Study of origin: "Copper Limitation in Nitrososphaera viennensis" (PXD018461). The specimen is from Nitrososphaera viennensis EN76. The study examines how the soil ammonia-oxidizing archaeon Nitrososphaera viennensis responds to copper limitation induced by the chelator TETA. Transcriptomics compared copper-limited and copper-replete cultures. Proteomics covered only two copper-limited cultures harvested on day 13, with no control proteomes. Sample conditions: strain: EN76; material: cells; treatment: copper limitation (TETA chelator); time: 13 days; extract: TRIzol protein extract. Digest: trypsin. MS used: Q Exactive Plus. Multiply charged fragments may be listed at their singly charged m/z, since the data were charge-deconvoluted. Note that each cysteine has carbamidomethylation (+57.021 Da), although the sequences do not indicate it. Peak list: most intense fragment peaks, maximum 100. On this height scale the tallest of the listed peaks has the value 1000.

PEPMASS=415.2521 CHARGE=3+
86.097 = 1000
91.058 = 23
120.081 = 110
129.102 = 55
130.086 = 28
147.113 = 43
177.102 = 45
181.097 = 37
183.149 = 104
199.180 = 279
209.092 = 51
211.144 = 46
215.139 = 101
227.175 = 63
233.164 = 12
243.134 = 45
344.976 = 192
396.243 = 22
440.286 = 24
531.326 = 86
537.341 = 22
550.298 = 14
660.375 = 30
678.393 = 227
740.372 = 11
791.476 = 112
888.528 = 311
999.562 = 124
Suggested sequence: IIEPLFDRLK
Match probability: 0.99
Also possible: -
Chemical formula: C59H98N14O15
Calculated monoisotopic mass: 1242.7336 Da
Intensity explained: 86%
Protein: Putative Mg-chelatase subunit (NVIE_008220, A0A060HIB4)
Residues: 296-305
Protein's organism: Nitrososphaera viennensis
Residues whose order the peaks leave open: D7-L9
Fragment annotation:
- 86.097: imm L/I
- 120.081: imm F
- 129.102: y_1-18
- 130.086: y_1-17
- 147.113: y_1
- 183.149: internal PL-28
- 199.180: a_2
- 211.144: internal PL
- 215.139: internal IE-28
- 227.175: b_2
- 243.134: internal IE
- 396.243: y_6^2
- 531.326: y_4
- 678.393: y_5
- 791.476: y_6
- 888.528: y_7
- 999.562: y_8-18